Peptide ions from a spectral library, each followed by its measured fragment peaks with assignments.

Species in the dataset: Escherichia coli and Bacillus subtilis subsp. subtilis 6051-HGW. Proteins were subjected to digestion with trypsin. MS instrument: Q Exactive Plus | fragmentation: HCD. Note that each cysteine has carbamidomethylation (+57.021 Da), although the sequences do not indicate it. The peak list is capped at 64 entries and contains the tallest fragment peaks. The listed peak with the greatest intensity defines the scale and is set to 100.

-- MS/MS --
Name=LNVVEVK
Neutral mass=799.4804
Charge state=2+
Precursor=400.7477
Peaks
56.050: 1%
69.071: 2%
70.066: 20%
72.081: 28% <Imm-V>
74.061: 2%
80.790: 1%
84.045: 3% <Imm-E-H2O>
84.081: 11% <Imm-K-NH3>
86.092: 3%
86.097: 100% <Imm-L/I>
86.101: 2%
96.776: 12%
110.072: 1%
115.087: 6%
120.081: 2%
129.102: 8% <y1-H2O>
130.086: 8% <y1-NH3>
136.076: 3%
136.922: 2%
141.102: 7%
143.082: 2%
147.113: 13% <y1>
159.093: 1%
167.032: 1%
169.097: 2%
173.129: 3%
175.119: 8%
183.114: 10%
186.124: 2% <internal NV-CO>
200.140: 2% <a2>
201.124: 6% <internal VE-CO>
203.424: 1%
211.108: 8% <b2-NH3>
214.119: 2% <internal NV>
228.134: 21% <b2>
229.119: 5% <internal VE>
246.182: 15% <y2>
251.146: 2%
272.871: 2%
282.181: 3%
296.162: 1%
305.111: 6%
323.122: 8%
327.187: 2%
328.187: 6% <internal VVE>
330.763: 1%
335.695: 2% <y6-NH3++>
357.214: 7% <y3-H2O>
375.224: 5% <y3>
381.252: 2%
403.230: 2%
404.235: 2%
406.708: 1%
409.245: 2% <b4-NH3>
418.996: 2%
430.879: 2%
442.229: 2% <internal NVVE>
474.294: 9% <y4>
502.299: 3%
559.346: 3%
573.359: 7% <y5>
773.487: 1%
Posterior probability: 0.99

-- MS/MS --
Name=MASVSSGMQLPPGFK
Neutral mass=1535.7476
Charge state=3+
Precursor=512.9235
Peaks
120.081: 14% <Imm-F>
129.102: 15% <y1-H2O>
136.076: 15%
143.118: 5%
143.635: 3%
159.113: 8%
169.133: 18%
171.113: 5%
175.090: 18% <a2>
175.120: 8%
181.741: 4%
183.114: 4%
183.149: 42%
197.128: 8%
200.139: 21%
203.085: 5% <b2>
211.144: 21%
224.517: 4%
260.105: 5%
272.106: 5% <b3-H2O>
273.157: 21% <y5++>
273.663: 6%
278.114: 4%
290.119: 4% <b3>
312.194: 5%
328.197: 17%
351.201: 6% <y3>
367.015: 4%
371.241: 37%
399.204: 6% <internal PPGF>
417.212: 13%
447.265: 16%
448.253: 32% <y4>
456.272: 29%
459.269: 28%
527.298: 15%
531.229: 5%
545.234: 6% <b6-H2O>
545.308: 100% <y5>
602.258: 7% <b7-H2O>
620.275: 8% <b7>
655.391: 26%
658.390: 18% <y6>
669.329: 13%
700.394: 14%
701.400: 42%
769.429: 5% <y7-NH3>
786.448: 5% <y7>
798.371: 19%
813.483: 5%
814.477: 21%
881.547: 6%
911.531: 7%
951.271: 5%
Posterior probability: 0.99

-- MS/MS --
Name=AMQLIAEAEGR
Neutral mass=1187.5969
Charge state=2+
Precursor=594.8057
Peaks
84.045: 21% <Imm-E-H2O>
86.097: 37% <Imm-L/I>
87.056: 4%
96.773: 7%
96.780: 8%
101.071: 41% <Imm-Q>
104.053: 3% <Imm-M>
116.071: 3%
120.081: 4%
127.087: 29%
129.102: 5%
133.043: 3%
136.076: 9%
143.118: 9%
147.113: 4%
171.112: 10%
175.090: 28% <a2>
175.119: 5% <y1>
185.128: 3% <internal IA>
197.128: 4%
200.139: 5%
203.085: 17% <b2>
203.121: 5%
214.156: 8% <internal QL-CO>
221.085: 4%
224.140: 5%
231.116: 3%
232.140: 20% <y2>
240.097: 3%
242.150: 13% <internal QL>
249.160: 3%
260.106: 4% <internal MQ>
268.166: 3%
277.157: 3%
285.008: 4%
296.160: 3%
331.143: 66% <b3>
338.208: 4%
355.069: 17%
355.232: 3% <internal QLI>
357.067: 13%
367.233: 5%
373.193: 3% <y7++>
391.198: 3%
392.200: 15%
395.230: 12%
409.241: 3%
416.236: 9% <a4>
432.219: 20% <y4>
444.228: 22% <b4>
484.759: 15% <y9-H2O++>
559.275: 3%
561.265: 26% <y5>
632.300: 100% <y6>
738.356: 4%
745.254: 3%
745.383: 62% <y7>
791.391: 3%
839.400: 5%
858.468: 38% <y8>
878.494: 3%
890.422: 3%
969.506: 3% <y9-NH3>
986.518: 10% <y9>
Posterior probability: 0.99

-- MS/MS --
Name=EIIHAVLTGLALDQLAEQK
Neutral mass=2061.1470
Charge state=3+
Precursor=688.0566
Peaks
143.117: 7%
147.112: 17% <y1>
157.133: 21% <internal LA-CO>
185.128: 7% <internal LA>
197.128: 6%
201.086: 6% <internal AE>
215.138: 5% <a2>
229.118: 7% <internal LD>
238.317: 4%
240.134: 6%
242.151: 6% <internal QL>
244.092: 20% <internal DQ>
257.161: 10% <y2-H2O>
258.145: 25% <y2-NH3>
275.171: 39% <y2>
283.090: 4%
300.156: 9% <internal ALD>
349.694: 6% <y6-H2O++>
357.177: 26% <internal LDQ>
386.202: 58% <y3-H2O>
404.212: 30% <y3>
428.214: 9% <internal ALDQ>
430.258: 5% <b8-H2O++>
458.225: 6% <y4-NH3>
458.765: 22% <b9-H2O++>
467.774: 18% <b9++>
475.251: 79% <y4>
488.357: 4%
493.281: 7% <b4>
510.309: 5%
510.819: 5%
524.317: 8% <b10++>
546.300: 5% <b5-H2O>
559.831: 16% <b11++>
564.314: 26% <b5>
580.314: 4%
588.336: 33% <y5>
645.375: 19% <b6-H2O>
663.382: 51% <b6>
673.264: 4%
699.369: 21% <y6-NH3>
716.393: 31% <y6>
758.463: 5% <b7-H2O>
776.472: 37% <b7>
777.465: 8%
803.434: 8%
814.409: 5%
831.419: 100% <y7>
859.498: 8% <b8-H2O>
877.516: 18% <b8>
916.523: 71% <b9-H2O>
934.533: 95% <b9>
944.503: 61% <y8>
997.503: 5%
1015.539: 49% <y9>
1047.616: 39% <b10>
1100.638: 6% <b11-H2O>
1118.653: 48% <b11>
Posterior probability: 0.99

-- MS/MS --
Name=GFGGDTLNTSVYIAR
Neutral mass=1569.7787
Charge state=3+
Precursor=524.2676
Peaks
120.081: 100% <Imm-F>
125.983: 9%
129.102: 16%
130.086: 13%
136.076: 86% <Imm-Y>
143.117: 13%
147.112: 18%
168.908: 12%
169.133: 15%
175.118: 11% <y1>
177.103: 76% <a2>
201.124: 16%
205.097: 13% <b2>
270.109: 14%
301.187: 41%
331.171: 15%
359.240: 10% <y3>
467.747: 17%
522.306: 56% <y4>
535.493: 9%
621.373: 16% <y5>
636.342: 12%
675.408: 10%
676.398: 12%
708.405: 21% <y6>
923.497: 11% <y8>
1028.013: 10%
Posterior probability: 0.99